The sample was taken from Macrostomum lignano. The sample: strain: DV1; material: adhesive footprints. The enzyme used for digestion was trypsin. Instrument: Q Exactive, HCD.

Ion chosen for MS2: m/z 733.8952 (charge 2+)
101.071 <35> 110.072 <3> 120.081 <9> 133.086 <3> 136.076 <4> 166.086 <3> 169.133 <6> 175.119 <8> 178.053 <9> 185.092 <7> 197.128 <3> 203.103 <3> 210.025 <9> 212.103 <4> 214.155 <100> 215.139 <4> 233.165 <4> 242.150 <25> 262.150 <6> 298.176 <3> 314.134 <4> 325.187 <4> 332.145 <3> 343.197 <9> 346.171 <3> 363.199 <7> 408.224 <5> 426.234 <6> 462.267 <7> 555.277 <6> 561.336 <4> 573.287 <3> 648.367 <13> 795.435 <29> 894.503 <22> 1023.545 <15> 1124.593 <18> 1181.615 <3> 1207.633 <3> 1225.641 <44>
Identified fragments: 175.119 y1 | 262.150 y2 | 363.199 y3 | 462.267 y4 | 561.336 y5 | 648.367 y6 | 795.435 y7 | 894.503 y8 | 1023.545 y9 | 1124.593 y10 | 1225.641 y11 | 242.150 b2 | 343.197 b3 | 573.287 b5 | 346.171 y3-NH3 | 1207.633 y11-H2O | 325.187 b3-H2O | 426.234 b4-H2O | 555.277 b5-H2O | 101.071 a1 | 214.155 a2 | 185.092 int TT-H2O | 197.128 int LT-H2O | 203.103 int TT | 215.139 int LT | 314.134 int TTE-H2O | 332.145 int TTE | 120.081 immonium F
Peptide matches:
  (cam)-ALTTEVFSVVTSR, weak, 60%
Measured neutral mass: 1465.776 Da